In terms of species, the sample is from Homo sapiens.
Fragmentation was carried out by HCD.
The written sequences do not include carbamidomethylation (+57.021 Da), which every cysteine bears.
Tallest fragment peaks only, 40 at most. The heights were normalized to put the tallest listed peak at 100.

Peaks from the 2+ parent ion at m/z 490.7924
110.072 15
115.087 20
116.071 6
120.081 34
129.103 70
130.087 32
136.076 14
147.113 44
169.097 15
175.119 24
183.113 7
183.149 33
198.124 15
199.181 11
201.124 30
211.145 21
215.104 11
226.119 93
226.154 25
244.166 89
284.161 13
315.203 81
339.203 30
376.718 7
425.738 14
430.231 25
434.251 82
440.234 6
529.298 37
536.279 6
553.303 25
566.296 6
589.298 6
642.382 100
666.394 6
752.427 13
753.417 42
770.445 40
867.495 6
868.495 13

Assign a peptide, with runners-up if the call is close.
LPQLVDAPK
Confidence: 99%

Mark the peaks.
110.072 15 ?
115.087 20 ?
116.071 6 ?
120.081 34 ?
129.103 70 y1-H2O
130.087 32 y1-NH3
136.076 14 ?
147.113 44 y1
169.097 15 internal AP
175.119 24 ?
183.113 7 ?
183.149 33 a2
198.124 15 internal PQ-CO
199.181 11 ?
201.124 30 ?
211.145 21 b2
215.104 11 internal VD
226.119 93 internal PQ
226.154 25 y2-H2O
244.166 89 y2
284.161 13 ?
315.203 81 y3
339.203 30 b3
376.718 7 y7-H2O²⁺
425.738 14 y8-NH3²⁺
430.231 25 y4
434.251 82 y8²⁺
440.234 6 ?
529.298 37 y5
536.279 6 ?
553.303 25 internal PQLVD
566.296 6 ?
589.298 6 ?
642.382 100 y6
666.394 6 ?
752.427 13 y7-H2O
753.417 42 y7-NH3
770.445 40 y7
867.495 6 y8
868.495 13 ?

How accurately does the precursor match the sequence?
The calculated m/z equals 490.7924; accordingly, the error equals 0.0 ppm.

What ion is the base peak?
m/z 642.382 represents y6, namely the last 6 residues (LVDAPK), charge 1+.

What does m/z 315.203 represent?
Ion: y3. m/z: 315.203. Corresponds to the last 3 residues (APK), charge 1+.